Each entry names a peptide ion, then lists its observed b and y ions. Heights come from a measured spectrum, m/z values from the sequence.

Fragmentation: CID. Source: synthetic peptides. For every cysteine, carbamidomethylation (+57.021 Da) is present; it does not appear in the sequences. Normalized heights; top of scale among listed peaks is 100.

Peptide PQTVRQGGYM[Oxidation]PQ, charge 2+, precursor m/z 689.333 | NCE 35
```text
226.119,6.00 "b2"
244.129,52.00 "y2"
327.166,9.00 "b3"
391.165,7.00 "y3"
426.235,3.00 "b4"
494.254,1.00 "b9++"
554.228,3.00 "y4"
567.772,18.99 "b10++"
582.336,15.00 "b5"
611.249,7.00 "y5"
616.298,10.00 "b11++"
640.806,6.00 "y11++"
668.271,6.00 "y6"
710.394,11.00 "b6"
767.416,6.00 "b7"
796.329,8.00 "y7"
824.437,7.00 "b8"
952.431,12.00 "y8"
987.501,21.00 "b9"
1051.499,5.00 "y9"
1134.536,100.00 "b10"
1152.547,16.00 "y10"
```

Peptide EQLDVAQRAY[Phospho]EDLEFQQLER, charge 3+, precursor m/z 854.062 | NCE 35
```text
258.108,2.00 "b2"
304.162,12.00 "y2"
337.185,1.00 "y5++"
371.193,3.00 "b3"
410.719,9.00 "y6++"
417.246,16.00 "y3"
475.241,4.00 "y7++"
486.219,3.00 "b4"
506.265,2.00 "b9++"
531.783,6.00 "y8++"
545.304,41.99 "y4"
585.288,5.00 "b5"
589.296,4.00 "y9++"
627.779,16.00 "b10++"
653.817,7.00 "y10++"
656.325,18.01 "b6"
673.363,47.00 "y5"
692.301,12.00 "b11++"
749.814,18.01 "b12++"
775.332,29.00 "y11++"
784.384,11.00 "b7"
806.356,34.01 "b13++"
810.851,17.00 "y12++"
820.431,100.00 "y6"
870.877,23.00 "b14++"
888.901,23.00 "y13++"
940.485,6.00 "b8"
944.412,56.01 "b15++"
949.474,54.00 "y7"
952.931,8.00 "y14++"
988.449,33.01 "y15++"
1008.441,24.00 "b16++"
1011.522,4.00 "b9"
1037.983,22.00 "y16++"
1062.558,14.00 "y8"
1072.470,30.00 "b17++"
1095.497,32.01 "y17++"
1129.012,52.00 "b18++"
1152.039,39.99 "y18++"
1177.585,8.00 "y9"
1193.534,37.99 "b19++"
1216.068,9.00 "y19++"
1254.551,4.00 "b10"
1306.627,8.00 "y10"
1383.594,2.00 "b11"
1498.621,2.00 "b12"
1611.705,2.00 "b13"
1740.748,3.00 "b14"
```

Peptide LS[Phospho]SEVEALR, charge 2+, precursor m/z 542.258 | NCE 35
```text
175.119,14.00 "y1"
281.090,18.99 "b2"
288.203,18.01 "y2"
359.240,50.98 "y3"
368.122,6.00 "b3"
402.217,11.00 "y7++"
485.716,25.00 "y8++"
488.283,100.00 "y4"
497.164,24.00 "b4"
587.351,62.99 "y5"
596.233,16.00 "b5"
716.394,16.00 "y6"
725.275,9.00 "b6"
796.312,6.00 "b7"
803.426,50.98 "y7"
909.396,4.00 "b8"
970.424,10.00 "y8"
```

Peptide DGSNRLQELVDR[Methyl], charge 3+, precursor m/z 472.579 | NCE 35
```text
173.056,6.00 "b2"
189.135,15.00 "y1"
202.119,8.00 "y3++"
258.661,8.00 "y4++"
260.088,6.00 "b3"
265.620,2.00 "b5++"
304.162,34.01 "y2"
322.162,10.00 "b6++"
323.182,9.00 "y5++"
374.131,3.00 "b4"
386.191,50.98 "b7++"
387.211,17.00 "y6++"
403.230,100.00 "y3"
443.753,28.00 "y7++"
450.712,54.00 "b8++"
507.254,38.99 "b9++"
516.314,39.99 "y4"
521.804,11.00 "y8++"
530.232,9.00 "b5"
556.788,14.00 "b10++"
578.825,26.00 "y9++"
614.302,7.00 "b11++"
622.341,52.98 "y10++"
643.316,11.00 "b6"
645.357,62.99 "y5"
650.852,3.00 "y11++"
771.374,7.00 "b7"
773.415,9.00 "y6"
886.499,2.00 "y7"
900.417,8.00 "b8"
1013.501,1.00 "b9"
```

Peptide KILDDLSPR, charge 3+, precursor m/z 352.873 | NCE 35
```text
136.589,4.00 "y2++"
175.119,10.00 "y1"
180.106,12.00 "y3++"
235.652,3.00 "b4++"
236.648,7.00 "y4++"
242.186,4.00 "b2"
272.172,79.00 "y2"
293.166,14.00 "b5++"
294.161,6.00 "y5++"
359.204,100.00 "y3"
393.224,42.99 "b7++"
408.217,9.00 "y7++"
470.297,10.00 "b4"
472.288,29.00 "y4"
585.324,30.00 "b5"
587.315,3.00 "y5"
698.408,9.00 "b6"
```

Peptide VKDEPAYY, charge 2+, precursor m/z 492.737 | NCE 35
```text
182.081,30.00 "y1"
228.171,5.00 "b2"
343.198,1.00 "b3"
345.145,29.00 "y2"
402.200,26.00 "b7++"
416.182,2.00 "y3"
472.240,26.00 "b4"
513.234,37.01 "y4"
569.293,3.00 "b5"
640.330,31.01 "b6"
757.304,7.00 "y6"
803.393,100.00 "b7"
885.399,3.00 "y7"
```

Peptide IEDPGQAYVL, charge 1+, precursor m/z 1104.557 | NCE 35
```text
640.294,7.00 "b6"
711.331,18.01 "b7"
747.404,30.00 "y7"
862.430,14.00 "y8"
874.394,47.00 "b8"
973.463,100.00 "b9"
```

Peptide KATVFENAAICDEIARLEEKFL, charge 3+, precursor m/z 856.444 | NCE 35
```text
279.170,6.59 "y2"
389.721,1.10 "y6++"
400.255,4.40 "b4"
407.265,5.49 "y3"
536.308,7.69 "y4"
547.324,3.30 "b5"
559.832,2.20 "y9++"
624.353,10.98 "y10++"
660.816,2.20 "b12++"
665.350,1.10 "y5"
676.366,5.49 "b6"
681.867,2.20 "y11++"
725.338,4.40 "b13++"
761.882,6.59 "y12++"
778.435,3.30 "y6"
781.880,2.20 "b14++"
790.409,5.49 "b7"
817.398,2.20 "b15++"
818.424,20.87 "y13++"
861.446,4.40 "b8"
889.461,5.49 "y15++"
895.449,14.28 "b16++"
932.484,13.18 "b9"
934.536,5.49 "y7"
946.483,20.87 "y16++"
951.991,8.79 "b17++"
1005.573,8.79 "y8"
1011.004,25.27 "y17++"
1016.512,60.41 "b18++"
1045.568,15.38 "b10"
1081.033,72.53 "b19++"
1084.538,74.73 "y18++"
1118.657,7.69 "y9"
1134.073,24.17 "y19++"
1145.081,100.00 "b20++"
1184.596,57.14 "y20++"
1205.598,2.20 "b11"
1220.115,65.93 "y21++"
1247.699,3.30 "y10"
1320.625,6.59 "b12"
1362.726,2.20 "y11"
1449.668,2.20 "b13"
1522.757,3.30 "y12"
1633.789,2.20 "b15"
1635.841,1.10 "y13"
```

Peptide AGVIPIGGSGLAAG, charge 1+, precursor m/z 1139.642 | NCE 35
```text
551.355,1.00 "b6"
589.294,7.00 "y8"
608.377,2.00 "b7"
665.398,3.00 "b8"
752.430,5.00 "b9"
799.431,100.00 "y10"
809.452,8.00 "b10"
912.515,15.00 "y11"
922.536,32.01 "b11"
993.573,48.00 "b12"
1011.583,1.00 "y12"
1064.610,64.01 "b13"
```

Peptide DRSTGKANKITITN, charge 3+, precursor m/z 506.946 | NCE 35
```text
234.108,12.00 "y2"
323.169,1.00 "b6++"
359.167,5.00 "b3"
415.709,2.00 "b8++"
437.753,1.00 "y8++"
448.240,8.00 "y4"
460.215,2.00 "b4"
479.757,8.00 "b9++"
517.237,5.00 "b5"
530.311,2.00 "y10++"
536.299,11.00 "b10++"
561.324,1.00 "y5"
586.823,15.00 "b11++"
624.351,1.00 "y12++"
643.365,38.99 "b12++"
645.331,10.00 "b6"
689.419,2.00 "y6"
693.889,100.00 "b13++"
803.462,3.00 "y7"
874.499,3.00 "y8"
```

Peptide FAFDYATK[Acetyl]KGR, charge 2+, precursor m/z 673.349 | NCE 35
```text
219.113,12.00 "b2"
232.140,11.00 "y2"
316.198,2.00 "y5++"
351.716,1.00 "y6++"
360.235,18.99 "y3"
366.181,4.00 "b3"
433.248,37.01 "y7++"
481.208,27.00 "b4"
490.762,21.00 "y8++"
530.341,23.00 "y4"
557.782,11.00 "b9++"
564.296,100.00 "y9++"
599.814,38.99 "y10++"
631.389,52.98 "y5"
644.271,10.00 "b5"
702.426,66.02 "y6"
715.309,7.00 "b6"
816.356,4.00 "b7"
865.489,93.02 "y7"
980.516,40.99 "y8"
986.462,8.00 "b8"
1114.557,10.00 "b9"
1127.584,26.00 "y9"
1171.578,5.00 "b10"
1198.621,4.00 "y10"
```

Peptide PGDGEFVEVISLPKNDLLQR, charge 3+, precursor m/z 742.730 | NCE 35
```text
270.108,2.00 "b3"
303.178,3.00 "y2"
327.130,1.00 "b4"
416.262,6.00 "y3"
443.759,1.00 "y7++"
456.173,6.00 "b5"
492.285,100.00 "y8++"
529.346,8.00 "y4"
548.827,17.00 "y9++"
592.343,7.00 "y10++"
603.241,4.00 "b6"
644.373,12.00 "y5"
648.885,6.00 "y11++"
698.420,6.00 "y12++"
702.309,9.00 "b7"
734.888,3.00 "b14++"
762.941,5.00 "y13++"
791.909,2.00 "b15++"
812.475,5.00 "y14++"
831.352,18.01 "b8"
849.423,4.00 "b16++"
886.510,10.00 "y7"
905.965,2.00 "b17++"
930.420,20.00 "b9"
950.531,2.00 "y16++"
962.507,4.00 "b18++"
979.041,2.00 "y17++"
983.563,71.00 "y8"
1026.536,3.00 "b19++"
1036.555,3.00 "y18++"
1043.504,10.00 "b10"
1065.066,6.00 "y19++"
1096.647,6.00 "y9"
1130.536,9.00 "b11"
1183.679,9.00 "y10"
1243.620,4.00 "b12"
1296.763,2.00 "y11"
```

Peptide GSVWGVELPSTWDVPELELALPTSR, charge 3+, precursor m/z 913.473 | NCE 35
```text
430.208,4.00 "b4"
443.753,7.00 "y8++"
460.251,30.00 "y4"
487.230,3.00 "b5"
500.295,3.00 "y9++"
573.336,26.00 "y5"
586.298,11.00 "b6"
613.343,10.00 "y11++"
644.373,14.00 "y6"
662.877,3.00 "y12++"
715.341,10.00 "b7"
720.391,3.00 "y13++"
757.457,9.00 "y7"
813.430,6.00 "y14++"
828.425,36.01 "b8"
863.954,4.00 "y15++"
886.499,12.00 "y8"
925.478,2.00 "b9"
955.997,100.00 "y17++"
999.583,3.00 "y9"
1012.510,29.00 "b10"
1077.060,47.00 "y19++"
1113.557,4.00 "b11"
1126.594,15.00 "y20++"
1128.626,4.00 "y10"
1155.105,11.00 "y21++"
1225.679,18.99 "y11"
1248.145,4.00 "y22++"
1299.637,2.00 "b12"
1324.747,2.00 "y12"
1341.195,2.00 "y24++"
1414.664,4.00 "b13"
1439.774,2.00 "y13"
1513.732,12.00 "b14"
```

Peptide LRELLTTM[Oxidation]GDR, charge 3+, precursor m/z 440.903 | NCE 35
```text
175.119,10.00 "y1"
247.605,8.00 "y4++"
256.663,1.00 "b4++"
270.192,3.00 "b2"
290.146,3.00 "y2"
298.129,33.01 "y5++"
313.205,10.00 "b5++"
347.167,50.00 "y3"
348.653,37.01 "y6++"
363.729,18.01 "b6++"
399.235,8.00 "b3"
405.195,77.00 "y7++"
414.253,100.00 "b7++"
487.771,15.00 "b8++"
494.203,58.98 "y4"
512.319,14.00 "b4"
516.281,3.00 "b9++"
526.258,1.00 "y9++"
573.795,5.00 "b10++"
595.250,23.00 "y5"
604.309,5.00 "y10++"
625.403,24.00 "b5"
696.298,13.00 "y6"
726.451,12.00 "b6"
809.382,2.00 "y7"
827.499,2.00 "b7"
```